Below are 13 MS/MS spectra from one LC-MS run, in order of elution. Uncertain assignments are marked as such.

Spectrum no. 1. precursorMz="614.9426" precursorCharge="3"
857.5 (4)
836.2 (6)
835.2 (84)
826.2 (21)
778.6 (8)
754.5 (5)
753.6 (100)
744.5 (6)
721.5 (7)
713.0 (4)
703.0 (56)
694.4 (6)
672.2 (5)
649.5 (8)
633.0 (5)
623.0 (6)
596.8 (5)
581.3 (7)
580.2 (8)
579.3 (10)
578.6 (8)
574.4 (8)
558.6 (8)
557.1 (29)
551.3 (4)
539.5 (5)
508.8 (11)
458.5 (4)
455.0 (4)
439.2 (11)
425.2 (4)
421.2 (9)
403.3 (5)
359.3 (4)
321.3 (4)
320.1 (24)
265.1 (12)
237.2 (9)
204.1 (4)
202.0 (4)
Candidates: unknown
Precursor neutral mass: 1841.806 Da

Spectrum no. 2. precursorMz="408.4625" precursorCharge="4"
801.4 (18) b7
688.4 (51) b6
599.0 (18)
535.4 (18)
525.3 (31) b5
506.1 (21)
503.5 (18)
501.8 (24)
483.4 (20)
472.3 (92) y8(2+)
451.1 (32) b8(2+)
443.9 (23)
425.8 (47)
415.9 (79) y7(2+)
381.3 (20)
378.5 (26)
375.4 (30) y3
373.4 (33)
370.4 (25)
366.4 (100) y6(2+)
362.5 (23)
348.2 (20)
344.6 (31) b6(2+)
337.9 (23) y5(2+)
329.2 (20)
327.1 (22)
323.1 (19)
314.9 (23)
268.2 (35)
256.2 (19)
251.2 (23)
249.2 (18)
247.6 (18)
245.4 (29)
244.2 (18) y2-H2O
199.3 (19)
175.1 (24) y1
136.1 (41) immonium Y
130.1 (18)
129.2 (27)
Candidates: {"SHGQDYLVGNK(cam)LSR": 0.65}
Precursor neutral mass: 1629.821 Da

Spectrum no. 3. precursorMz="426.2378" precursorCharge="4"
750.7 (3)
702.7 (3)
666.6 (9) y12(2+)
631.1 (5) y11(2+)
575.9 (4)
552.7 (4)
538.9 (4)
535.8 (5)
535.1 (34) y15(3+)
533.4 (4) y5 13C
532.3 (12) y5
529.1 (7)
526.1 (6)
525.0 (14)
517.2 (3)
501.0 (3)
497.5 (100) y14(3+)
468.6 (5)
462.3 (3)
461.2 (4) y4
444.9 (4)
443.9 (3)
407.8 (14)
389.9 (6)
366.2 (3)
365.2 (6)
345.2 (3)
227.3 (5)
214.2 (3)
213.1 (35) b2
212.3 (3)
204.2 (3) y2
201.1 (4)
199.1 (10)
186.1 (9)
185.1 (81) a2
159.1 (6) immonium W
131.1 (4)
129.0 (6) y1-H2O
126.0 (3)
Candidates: {"VLSAADKSNVK(cam)AAWGK": 0.45, "VLSAADK(cam)SNVKAAWGK": 0.20}
The fragments leave the site open.
Precursor neutral mass: 1700.922 Da

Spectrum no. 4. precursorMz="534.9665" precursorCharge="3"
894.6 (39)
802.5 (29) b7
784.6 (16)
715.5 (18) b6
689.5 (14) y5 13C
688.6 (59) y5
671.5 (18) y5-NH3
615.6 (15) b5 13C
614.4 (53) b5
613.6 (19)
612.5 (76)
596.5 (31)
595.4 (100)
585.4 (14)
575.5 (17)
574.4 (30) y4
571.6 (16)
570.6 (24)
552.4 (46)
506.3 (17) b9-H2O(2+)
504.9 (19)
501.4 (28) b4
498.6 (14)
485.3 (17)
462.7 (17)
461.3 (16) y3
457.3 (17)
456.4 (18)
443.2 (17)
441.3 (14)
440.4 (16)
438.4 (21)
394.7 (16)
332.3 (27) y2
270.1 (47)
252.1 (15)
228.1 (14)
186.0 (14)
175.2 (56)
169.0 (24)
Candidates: {"RNETLTSLNLEK(cam)K": 0.65, "RNETLTSLNLEKK(cam)": 0.05}
The fragments leave the site open.
Precursor neutral mass: 1601.878 Da

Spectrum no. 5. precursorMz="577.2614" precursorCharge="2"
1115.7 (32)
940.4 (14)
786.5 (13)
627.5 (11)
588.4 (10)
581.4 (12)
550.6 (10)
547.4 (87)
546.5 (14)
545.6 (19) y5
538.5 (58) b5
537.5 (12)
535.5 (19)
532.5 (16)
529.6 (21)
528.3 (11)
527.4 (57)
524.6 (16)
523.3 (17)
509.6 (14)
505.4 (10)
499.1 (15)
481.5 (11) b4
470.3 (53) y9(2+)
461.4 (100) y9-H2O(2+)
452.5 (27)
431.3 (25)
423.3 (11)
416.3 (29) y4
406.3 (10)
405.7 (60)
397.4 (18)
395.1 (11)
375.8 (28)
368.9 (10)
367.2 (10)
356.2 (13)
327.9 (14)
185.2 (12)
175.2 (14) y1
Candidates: {"VDEVGAEALGR with a calcium ion in place of two protons (+37.947 Da) (unlocalised)": 0.90}
Precursor neutral mass: 1152.508 Da

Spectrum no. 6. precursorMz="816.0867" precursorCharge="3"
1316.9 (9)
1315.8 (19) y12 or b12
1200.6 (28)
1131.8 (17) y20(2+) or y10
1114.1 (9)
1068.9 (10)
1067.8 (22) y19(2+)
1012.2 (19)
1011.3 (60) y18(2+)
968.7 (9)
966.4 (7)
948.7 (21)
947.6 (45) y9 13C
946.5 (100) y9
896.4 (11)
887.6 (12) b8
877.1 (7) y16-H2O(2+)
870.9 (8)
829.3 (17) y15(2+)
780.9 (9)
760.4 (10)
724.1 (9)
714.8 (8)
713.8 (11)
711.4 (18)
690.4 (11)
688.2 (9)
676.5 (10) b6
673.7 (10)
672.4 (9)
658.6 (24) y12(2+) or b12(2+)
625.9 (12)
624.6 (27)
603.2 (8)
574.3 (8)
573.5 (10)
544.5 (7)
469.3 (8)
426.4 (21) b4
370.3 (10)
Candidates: {"AIKISYNPDEPSK(cam)PSNIESATK": 0.35}
Precursor neutral mass: 2445.238 Da

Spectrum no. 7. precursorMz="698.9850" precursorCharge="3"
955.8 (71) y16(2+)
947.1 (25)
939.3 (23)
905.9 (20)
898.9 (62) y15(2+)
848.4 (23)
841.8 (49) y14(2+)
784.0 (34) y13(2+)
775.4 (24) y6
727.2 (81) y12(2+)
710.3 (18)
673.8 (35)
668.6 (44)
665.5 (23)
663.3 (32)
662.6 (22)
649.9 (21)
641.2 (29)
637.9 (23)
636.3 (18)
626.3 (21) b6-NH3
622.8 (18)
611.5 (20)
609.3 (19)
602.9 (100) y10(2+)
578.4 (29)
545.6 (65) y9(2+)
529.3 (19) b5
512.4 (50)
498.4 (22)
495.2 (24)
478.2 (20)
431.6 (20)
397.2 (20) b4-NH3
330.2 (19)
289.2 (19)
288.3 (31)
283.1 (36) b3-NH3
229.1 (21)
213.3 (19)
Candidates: {"ANNNDNTFN(deam)QVSEDLRSR": 0.80, "ANNNDNTFNQ(deam)VSEDLRSR": 0.15}
The fragments leave the site open.
Precursor neutral mass: 2093.933 Da

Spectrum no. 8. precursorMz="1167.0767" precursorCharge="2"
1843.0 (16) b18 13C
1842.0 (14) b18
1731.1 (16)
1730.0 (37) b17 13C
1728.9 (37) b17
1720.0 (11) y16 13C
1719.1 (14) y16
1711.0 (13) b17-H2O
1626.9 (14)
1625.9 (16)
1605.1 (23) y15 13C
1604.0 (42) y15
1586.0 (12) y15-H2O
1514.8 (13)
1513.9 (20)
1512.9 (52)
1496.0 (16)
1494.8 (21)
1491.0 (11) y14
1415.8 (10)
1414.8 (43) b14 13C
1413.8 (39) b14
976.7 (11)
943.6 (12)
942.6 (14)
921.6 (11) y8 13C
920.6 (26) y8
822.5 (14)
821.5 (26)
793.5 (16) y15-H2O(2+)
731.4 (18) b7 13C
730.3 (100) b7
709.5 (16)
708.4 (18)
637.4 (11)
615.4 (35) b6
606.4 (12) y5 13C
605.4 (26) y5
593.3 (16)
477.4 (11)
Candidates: {"AVGHLDDLPGTLSDLSDLHAHK and a sodium ion in place of a proton (+21.982 Da), position not fixed by the fragments": 0.40}
Precursor neutral mass: 2332.139 Da

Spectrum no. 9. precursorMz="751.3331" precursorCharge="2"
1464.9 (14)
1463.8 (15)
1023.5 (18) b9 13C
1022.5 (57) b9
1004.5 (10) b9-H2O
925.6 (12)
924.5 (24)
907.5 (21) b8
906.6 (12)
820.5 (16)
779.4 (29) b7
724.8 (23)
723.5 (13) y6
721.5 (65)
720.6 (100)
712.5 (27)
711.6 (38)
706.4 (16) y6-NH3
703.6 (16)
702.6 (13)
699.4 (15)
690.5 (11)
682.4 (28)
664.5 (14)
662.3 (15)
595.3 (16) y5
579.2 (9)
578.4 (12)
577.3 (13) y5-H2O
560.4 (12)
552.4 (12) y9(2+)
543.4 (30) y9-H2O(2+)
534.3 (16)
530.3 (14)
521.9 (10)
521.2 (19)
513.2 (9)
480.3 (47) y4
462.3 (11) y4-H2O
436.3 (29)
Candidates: {"GLIDEVNQDFTGR with a calcium ion in place of two protons (+37.947 Da); the site is not settled": 0.40}
Precursor neutral mass: 1500.652 Da

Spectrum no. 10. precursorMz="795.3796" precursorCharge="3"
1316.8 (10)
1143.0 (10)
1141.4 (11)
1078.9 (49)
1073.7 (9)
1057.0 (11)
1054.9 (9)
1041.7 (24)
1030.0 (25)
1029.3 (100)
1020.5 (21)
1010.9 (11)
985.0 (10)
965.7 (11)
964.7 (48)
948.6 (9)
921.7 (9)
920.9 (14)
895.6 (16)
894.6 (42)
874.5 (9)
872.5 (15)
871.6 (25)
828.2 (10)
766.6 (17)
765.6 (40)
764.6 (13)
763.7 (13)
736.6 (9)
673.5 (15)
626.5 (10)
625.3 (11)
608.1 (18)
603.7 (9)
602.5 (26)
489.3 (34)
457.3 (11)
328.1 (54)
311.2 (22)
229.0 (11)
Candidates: unassigned
Precursor neutral mass: 2383.117 Da

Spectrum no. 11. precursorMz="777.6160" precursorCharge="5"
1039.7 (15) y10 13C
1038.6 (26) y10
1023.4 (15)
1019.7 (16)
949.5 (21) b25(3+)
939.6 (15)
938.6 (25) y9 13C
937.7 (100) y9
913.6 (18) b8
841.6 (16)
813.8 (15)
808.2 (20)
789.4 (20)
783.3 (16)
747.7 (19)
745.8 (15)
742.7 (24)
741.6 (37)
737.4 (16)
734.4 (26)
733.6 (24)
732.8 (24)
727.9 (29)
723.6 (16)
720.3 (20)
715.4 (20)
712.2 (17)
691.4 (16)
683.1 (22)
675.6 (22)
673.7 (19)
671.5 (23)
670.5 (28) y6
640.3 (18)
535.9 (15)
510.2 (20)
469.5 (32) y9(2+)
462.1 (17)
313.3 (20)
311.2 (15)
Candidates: {"VDPVNFKLLSHTLLVTLAC(cam)HLPNDFTPAVHASLDK selected as M+1": 0.50, "VDPVNFKLLSHTLLVTLAC(cam)HLPN(deam)DFTPAVHASLDK": 0.05}
The 1 Da shift has two readings: isotope or deamidation.
Precursor neutral mass: 3883.044 Da (M+1 peak)

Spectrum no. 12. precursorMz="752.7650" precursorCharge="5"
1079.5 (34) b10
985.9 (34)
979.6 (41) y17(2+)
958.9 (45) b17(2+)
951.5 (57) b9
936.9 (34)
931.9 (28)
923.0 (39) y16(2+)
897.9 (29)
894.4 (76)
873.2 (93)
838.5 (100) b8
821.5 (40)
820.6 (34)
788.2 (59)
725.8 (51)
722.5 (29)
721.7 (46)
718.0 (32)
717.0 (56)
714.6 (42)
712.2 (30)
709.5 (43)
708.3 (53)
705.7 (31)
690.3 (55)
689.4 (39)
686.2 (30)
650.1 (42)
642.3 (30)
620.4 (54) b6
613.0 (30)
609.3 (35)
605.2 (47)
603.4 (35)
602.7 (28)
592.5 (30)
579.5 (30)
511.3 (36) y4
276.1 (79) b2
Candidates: {"FQSSAVM(ox)ALQEAC(cam)EAYLVGLFEDTN(deam)LC(cam)AIHAKR": 0.65, "FQSSAVM(ox)ALQEAC(cam)EAYLVGLFEDTNLC(cam)AIHAKR selected as M+1": 0.15}
The 1 Da shift has two readings: isotope or deamidation.
Precursor neutral mass: 3758.789 Da

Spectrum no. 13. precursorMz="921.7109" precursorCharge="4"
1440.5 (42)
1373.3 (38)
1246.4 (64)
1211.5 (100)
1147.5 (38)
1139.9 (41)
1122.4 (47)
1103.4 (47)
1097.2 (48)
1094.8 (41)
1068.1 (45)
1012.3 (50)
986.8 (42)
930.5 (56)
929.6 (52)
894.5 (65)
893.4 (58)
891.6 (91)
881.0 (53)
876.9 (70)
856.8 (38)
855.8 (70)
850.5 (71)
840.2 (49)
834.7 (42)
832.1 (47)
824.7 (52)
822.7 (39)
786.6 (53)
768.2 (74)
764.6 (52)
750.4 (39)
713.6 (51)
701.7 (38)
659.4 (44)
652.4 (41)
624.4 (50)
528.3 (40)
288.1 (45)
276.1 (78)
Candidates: unknown
Precursor neutral mass: 3682.814 Da

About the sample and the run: Taxon: Ovis aries. Experimental condition: strain: Ile-de-France; material: granulosa cells from preovulatory follicles; fraction: gel band 4. enzyme=trypsin. Spectra were acquired on LTQ Orbitrap Velos. Low-resolution MS/MS; allow 0.5 m/z on fragment masses.